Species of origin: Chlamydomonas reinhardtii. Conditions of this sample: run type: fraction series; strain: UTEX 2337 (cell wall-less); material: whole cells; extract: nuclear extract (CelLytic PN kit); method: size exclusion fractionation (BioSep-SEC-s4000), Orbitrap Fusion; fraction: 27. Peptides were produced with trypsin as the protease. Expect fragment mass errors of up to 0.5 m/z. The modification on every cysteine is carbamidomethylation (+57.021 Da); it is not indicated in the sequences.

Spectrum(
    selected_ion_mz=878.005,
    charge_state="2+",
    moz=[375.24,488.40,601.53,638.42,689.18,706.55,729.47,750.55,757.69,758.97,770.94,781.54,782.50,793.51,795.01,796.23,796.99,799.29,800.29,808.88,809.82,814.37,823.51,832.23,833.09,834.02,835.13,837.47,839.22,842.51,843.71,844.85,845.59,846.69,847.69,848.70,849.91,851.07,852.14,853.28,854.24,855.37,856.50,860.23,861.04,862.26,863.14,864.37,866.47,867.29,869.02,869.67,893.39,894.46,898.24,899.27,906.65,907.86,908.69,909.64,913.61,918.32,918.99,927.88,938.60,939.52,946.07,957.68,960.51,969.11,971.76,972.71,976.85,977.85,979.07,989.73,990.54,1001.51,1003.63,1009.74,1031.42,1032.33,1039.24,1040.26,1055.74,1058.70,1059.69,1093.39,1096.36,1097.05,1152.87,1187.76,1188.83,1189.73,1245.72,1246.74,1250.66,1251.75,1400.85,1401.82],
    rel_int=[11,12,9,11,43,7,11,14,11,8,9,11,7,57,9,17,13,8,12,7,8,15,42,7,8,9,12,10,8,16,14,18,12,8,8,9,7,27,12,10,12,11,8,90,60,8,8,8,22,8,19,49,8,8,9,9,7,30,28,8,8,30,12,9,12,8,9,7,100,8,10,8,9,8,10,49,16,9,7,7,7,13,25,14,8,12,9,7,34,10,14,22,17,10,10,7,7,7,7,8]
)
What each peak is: 1187.76 is y10, 869.02 is parent-H2O 2+, 1188.83 is y10 iso1, 842.51 is y7, 488.40 is y4, 1058.70 is y9, 729.47 is y6, 757.69 is y14 2+, 375.24 is y3, 971.76 is y8, 1059.69 is y9 iso1, 601.53 is y5, 913.61 is b9, 1400.85 is y13, 1250.66 is b12-NH3, 1251.75 is b12-NH3 iso1
What it could be:
- QLLGGVESELQLLVTR (90%)
Elemental formula: C77H135N21O25; Calculated mass: 1753.9938 Da; Bond coverage: 10 of 15; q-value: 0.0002; Precursor neutral mass: 1753.995 Da